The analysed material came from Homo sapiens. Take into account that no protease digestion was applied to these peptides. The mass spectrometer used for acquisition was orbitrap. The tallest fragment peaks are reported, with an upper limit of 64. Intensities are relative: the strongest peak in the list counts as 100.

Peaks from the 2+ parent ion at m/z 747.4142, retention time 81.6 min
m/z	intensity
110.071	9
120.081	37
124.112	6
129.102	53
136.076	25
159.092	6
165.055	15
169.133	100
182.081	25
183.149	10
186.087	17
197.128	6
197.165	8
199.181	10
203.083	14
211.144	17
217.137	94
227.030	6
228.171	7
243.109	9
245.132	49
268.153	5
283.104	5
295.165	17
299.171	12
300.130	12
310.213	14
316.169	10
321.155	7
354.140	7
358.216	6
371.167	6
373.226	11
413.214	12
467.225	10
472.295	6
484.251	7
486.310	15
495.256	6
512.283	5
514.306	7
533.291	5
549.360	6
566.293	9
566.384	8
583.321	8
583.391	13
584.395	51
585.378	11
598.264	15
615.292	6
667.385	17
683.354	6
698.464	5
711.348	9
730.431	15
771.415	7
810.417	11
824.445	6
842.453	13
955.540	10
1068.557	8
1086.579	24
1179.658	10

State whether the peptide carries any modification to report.
The answer is no.

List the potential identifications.
LMANGQLVKMLLY, probability 0.99

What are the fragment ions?
Imm-Y 136.08; y1 182.08; a2 217.14; internal ANG 243.11; b2 245.13; y2 295.17; internal GQL 299.17; internal NGQ 300.13; b3 316.17; internal MLL 358.22; internal ANGQ 371.17; internal KML 373.23; internal NGQL 413.21; internal LVKM 472.30; internal KMLL 486.31; b6-NH3 598.26; b6 615.29; y5 667.39; b7-NH3 711.35; b8-NH3 810.42; b9 955.54; b10 1086.58

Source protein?
Rab GDP dissociation inhibitor alpha (GDI1, P31150), residues 81 to 93 (not unique: other genes encoding it, 1).